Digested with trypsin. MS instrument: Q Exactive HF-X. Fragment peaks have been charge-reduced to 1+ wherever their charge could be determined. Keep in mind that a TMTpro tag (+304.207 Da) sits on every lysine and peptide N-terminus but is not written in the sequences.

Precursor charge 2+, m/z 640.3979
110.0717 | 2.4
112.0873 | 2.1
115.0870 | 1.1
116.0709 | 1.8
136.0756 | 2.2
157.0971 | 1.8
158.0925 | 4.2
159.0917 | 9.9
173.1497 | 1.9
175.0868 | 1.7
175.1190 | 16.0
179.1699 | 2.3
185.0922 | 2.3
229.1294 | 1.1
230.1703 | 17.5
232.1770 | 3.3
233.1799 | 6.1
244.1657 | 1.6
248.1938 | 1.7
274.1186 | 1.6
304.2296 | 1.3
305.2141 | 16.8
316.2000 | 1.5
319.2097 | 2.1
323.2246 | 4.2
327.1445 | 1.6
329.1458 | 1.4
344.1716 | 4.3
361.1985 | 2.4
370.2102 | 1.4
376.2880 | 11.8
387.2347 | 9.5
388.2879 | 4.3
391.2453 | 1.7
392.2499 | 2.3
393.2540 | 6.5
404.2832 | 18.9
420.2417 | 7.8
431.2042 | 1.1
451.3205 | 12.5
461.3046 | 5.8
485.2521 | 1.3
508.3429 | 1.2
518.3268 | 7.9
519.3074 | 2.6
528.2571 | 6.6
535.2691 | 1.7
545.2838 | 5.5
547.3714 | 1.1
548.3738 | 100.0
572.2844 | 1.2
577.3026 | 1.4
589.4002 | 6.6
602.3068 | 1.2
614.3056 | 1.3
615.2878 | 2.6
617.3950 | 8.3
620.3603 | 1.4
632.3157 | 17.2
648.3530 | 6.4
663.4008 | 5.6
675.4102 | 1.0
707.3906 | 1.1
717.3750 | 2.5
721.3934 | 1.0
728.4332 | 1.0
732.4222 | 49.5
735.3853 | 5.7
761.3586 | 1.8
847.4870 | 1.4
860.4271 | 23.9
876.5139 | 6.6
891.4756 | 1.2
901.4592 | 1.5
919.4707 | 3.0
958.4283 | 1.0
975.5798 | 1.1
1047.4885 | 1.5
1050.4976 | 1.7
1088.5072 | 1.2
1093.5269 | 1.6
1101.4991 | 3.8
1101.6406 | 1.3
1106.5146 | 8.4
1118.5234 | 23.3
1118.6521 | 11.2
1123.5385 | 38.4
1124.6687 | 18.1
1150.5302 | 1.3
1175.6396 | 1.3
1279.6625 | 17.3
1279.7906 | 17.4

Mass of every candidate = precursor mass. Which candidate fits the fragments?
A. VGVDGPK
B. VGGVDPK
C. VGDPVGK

Best fit: B

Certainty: firm, 99%
Identified fragments:
- cleaved tag, 305.2141
- GGVD internal, 329.1458
- a1, 376.2880
- b1, 404.2832
- y1, 451.3205
- b2, 461.3046
- b3, 518.3268
- y2, 548.3738
- a4, 589.4002
- b4, 617.3950
- y3, 663.4008
- b5, 732.4222
- y6, 876.5139
- parent, 1279.7906